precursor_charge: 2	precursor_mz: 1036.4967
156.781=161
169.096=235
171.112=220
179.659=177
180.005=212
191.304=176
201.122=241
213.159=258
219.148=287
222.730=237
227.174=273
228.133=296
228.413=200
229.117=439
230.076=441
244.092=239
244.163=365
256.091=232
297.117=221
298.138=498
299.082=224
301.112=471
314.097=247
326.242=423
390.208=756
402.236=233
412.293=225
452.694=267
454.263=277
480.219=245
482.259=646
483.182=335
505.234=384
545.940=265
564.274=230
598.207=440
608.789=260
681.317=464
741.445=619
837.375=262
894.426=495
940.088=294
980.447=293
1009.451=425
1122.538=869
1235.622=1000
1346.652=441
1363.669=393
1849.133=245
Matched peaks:
m/z 390.208: y3
m/z 505.234: y4
m/z 894.426: y7
m/z 1009.451: y8
m/z 1122.538: y9
m/z 1235.622: y10
m/z 1363.669: y11
m/z 229.117: b2
m/z 837.375: b7
m/z 1346.652: y11-NH3
m/z 201.122: a2
m/z 480.219: internal VDHQ
Top candidate: LDEVDHQILDM(+31.99)LIDNTR - 85%
Precursor error: -5.0 ppm
Bond coverage: 8 of 16
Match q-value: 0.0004
Protein match: Transcriptional regulator, AsnC family (Fjoh_2805, A5FG46)
Taxon: Flavobacterium johnsoniae
Order not shown by the fragments: L1-D2, E3-H6, M11-I13, N15-R17

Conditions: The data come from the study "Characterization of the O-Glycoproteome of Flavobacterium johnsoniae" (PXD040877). Sample origin: Flavobacterium johnsoniae UW101. Experimental condition: strain: UW101; material: soluble fraction; extract: SDS-PAGE gel bands, trypsin digest. Proteins were proteolysed with trypsin. Run on Orbitrap Fusion Lumos.